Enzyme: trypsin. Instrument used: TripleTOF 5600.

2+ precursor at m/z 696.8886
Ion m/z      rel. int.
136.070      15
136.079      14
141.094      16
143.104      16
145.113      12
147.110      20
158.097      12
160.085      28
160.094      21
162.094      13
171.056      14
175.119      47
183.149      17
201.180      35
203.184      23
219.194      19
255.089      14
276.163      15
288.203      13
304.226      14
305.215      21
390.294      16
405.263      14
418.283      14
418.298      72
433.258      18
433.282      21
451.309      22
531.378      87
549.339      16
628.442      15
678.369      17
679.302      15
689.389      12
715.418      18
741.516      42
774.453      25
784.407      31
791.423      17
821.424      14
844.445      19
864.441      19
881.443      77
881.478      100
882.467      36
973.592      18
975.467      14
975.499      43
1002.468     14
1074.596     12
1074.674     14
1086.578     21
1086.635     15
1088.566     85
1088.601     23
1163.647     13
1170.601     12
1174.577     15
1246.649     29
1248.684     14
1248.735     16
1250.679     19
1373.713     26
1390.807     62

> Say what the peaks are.
b1 = 418.298, y1 = 175.119, y8 = 975.499, tag ion = 305.215, y7 = 844.445, y6 = 715.418, b3 = 678.369, a1 = 390.294, b2 = 549.339

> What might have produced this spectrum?
- [+304.2054]-LMELQEAVR - 99%

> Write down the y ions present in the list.
y1, y6, y7 and y8.

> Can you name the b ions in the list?
b1, b2 and b3.